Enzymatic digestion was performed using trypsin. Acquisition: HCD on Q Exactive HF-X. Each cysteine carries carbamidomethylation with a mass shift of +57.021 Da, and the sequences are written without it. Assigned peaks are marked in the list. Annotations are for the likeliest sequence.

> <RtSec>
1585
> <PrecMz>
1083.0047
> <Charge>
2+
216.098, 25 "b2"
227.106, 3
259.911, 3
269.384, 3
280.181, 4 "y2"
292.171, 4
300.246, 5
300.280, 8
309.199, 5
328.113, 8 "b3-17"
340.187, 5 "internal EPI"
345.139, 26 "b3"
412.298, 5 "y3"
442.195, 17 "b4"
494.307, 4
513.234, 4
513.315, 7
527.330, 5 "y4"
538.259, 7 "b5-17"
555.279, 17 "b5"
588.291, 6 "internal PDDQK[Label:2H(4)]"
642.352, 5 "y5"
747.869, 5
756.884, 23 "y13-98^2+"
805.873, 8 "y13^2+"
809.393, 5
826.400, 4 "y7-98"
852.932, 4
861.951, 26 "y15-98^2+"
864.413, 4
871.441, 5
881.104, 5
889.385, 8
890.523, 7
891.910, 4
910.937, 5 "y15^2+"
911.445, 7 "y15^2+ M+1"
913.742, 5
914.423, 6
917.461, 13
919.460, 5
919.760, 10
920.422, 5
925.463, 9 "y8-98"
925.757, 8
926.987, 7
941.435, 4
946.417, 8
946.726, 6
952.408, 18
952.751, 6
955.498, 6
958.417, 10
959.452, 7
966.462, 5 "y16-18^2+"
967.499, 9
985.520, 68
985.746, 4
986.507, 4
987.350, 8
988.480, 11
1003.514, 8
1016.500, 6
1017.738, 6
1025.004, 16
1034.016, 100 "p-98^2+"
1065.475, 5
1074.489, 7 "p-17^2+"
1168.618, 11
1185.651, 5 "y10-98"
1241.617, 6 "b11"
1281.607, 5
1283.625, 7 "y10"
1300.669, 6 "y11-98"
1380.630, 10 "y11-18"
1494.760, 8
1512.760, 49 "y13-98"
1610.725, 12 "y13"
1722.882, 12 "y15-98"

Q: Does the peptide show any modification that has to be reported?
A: Yes, the peptide is modified: a SILAC label on K10, phosphorylation on S12, a SILAC label on K16 and a SILAC label on K18.

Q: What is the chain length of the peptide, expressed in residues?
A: 18 residues long.

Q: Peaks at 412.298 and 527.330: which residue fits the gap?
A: Between the peaks lies a gap of 115.032, matching aspartate (D), for which the residue mass is 115.027.

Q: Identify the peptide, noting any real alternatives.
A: SQEPIPDDQK[Label:2H(4)]VS[Phospho]DDDK[Label:2H(4)]EK[Label:2H(4)] [firm, 99%]

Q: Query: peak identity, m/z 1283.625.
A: m/z: 1283.625 | Ion: y10 | Description: the last 10 residues (QKVSDDDKEK), charge 1+

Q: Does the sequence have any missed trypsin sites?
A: No, none.

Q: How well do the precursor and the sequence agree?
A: We calculate m/z 1083.0054, so the error is -0.6 ppm.

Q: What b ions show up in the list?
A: b2, b3, b4, b5 and b11.